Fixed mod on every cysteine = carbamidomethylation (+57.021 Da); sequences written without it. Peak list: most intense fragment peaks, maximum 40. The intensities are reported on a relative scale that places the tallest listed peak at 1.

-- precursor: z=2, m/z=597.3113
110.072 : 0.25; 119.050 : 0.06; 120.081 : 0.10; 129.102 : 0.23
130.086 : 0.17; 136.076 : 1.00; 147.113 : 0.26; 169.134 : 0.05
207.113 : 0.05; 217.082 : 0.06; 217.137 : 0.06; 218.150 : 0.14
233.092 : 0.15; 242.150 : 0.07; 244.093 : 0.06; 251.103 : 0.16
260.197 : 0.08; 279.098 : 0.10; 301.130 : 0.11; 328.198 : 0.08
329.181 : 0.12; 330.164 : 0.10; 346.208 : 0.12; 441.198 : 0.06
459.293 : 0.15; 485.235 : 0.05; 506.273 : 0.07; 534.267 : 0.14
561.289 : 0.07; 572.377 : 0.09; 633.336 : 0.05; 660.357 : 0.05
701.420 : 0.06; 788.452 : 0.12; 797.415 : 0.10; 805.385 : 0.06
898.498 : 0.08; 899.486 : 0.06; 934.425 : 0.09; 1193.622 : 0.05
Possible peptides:
1. (pyro)-QATLHVGDEIK | 99%
Calculated mass: 1192.6088 Da | Bonds covered: 7 of 10 | Measured neutral mass: 1192.608 Da | Order not fixed by the main ion series: Q1-A2, T3-L4, G7-D8
Identified fragments:
  147.113 y_1
  110.072 Imm-H
  129.102 y_1-H2O
  130.086 y_1-NH3
  534.267 b_5
  797.415 y_7
  934.425 b_9
  260.197 y_2
  561.289 y_5
  506.273 y_9++
  805.385 b_8
  660.357 y_6
  1193.622 parent
  633.336 b_6

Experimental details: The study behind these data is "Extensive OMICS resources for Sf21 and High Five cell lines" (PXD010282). The study covers Spodoptera frugiperda and Trichoplusia ni. Sample details: strain: Sf21; material: cells; extract: tryptic peptides, high pH reversed-phase prefractionated; method: MaxQuant Andromeda peak list, HCD FTMS. Digest: trypsin. Where isotope peaks gave a fragment's charge, it was converted to its singly charged m/z.